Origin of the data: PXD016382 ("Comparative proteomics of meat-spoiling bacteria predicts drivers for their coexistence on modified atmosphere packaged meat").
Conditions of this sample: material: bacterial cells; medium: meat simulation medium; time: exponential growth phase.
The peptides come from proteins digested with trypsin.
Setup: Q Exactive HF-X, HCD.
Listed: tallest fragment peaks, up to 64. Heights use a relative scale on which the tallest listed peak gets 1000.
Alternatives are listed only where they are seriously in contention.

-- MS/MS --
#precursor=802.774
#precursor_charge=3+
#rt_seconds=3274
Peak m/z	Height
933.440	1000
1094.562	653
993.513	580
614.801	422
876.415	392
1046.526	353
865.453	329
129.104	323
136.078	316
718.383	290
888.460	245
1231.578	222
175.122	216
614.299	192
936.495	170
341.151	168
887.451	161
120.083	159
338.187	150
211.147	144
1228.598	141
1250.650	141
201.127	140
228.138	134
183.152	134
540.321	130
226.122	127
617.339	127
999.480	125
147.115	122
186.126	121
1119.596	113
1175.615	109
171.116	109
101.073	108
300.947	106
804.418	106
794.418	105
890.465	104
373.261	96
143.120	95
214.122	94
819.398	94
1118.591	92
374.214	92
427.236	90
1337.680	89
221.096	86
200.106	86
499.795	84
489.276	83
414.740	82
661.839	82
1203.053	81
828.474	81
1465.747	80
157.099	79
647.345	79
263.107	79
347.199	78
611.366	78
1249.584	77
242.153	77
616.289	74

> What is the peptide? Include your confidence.
QLKPTM(+15.99)LIGASGVTGAFTEDVVR
Certainty: near certain, 99%

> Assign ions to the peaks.
a1 101.073 | immonium F 120.083 | y1 175.122 | b2 242.153 | y3 373.261 | int. M(+15.99)LI 374.214 | b7^2 414.740 | b9^2 499.795 | y5 617.339 | y6 718.383 | b7 828.474 | y7 865.453 | y8 936.495 | y9 993.513 | y10 1094.562 | y11-H2O 1175.615 | y12 1250.650 | y13 1337.680 | y15 1465.747
Apparently also in the isolation window: GVAQALADSDAYSIIGGGDSAAAAEK/3 at m/z 803.40, with y1 147.115 | b2 157.099 | b3 228.138 | y3 347.199 | b5 427.236 | y5 489.276 | b6 540.321 | y7 647.345 | y9 819.398 | y10 876.415 | y11 933.440 | y12 1046.526 | b13 1249.584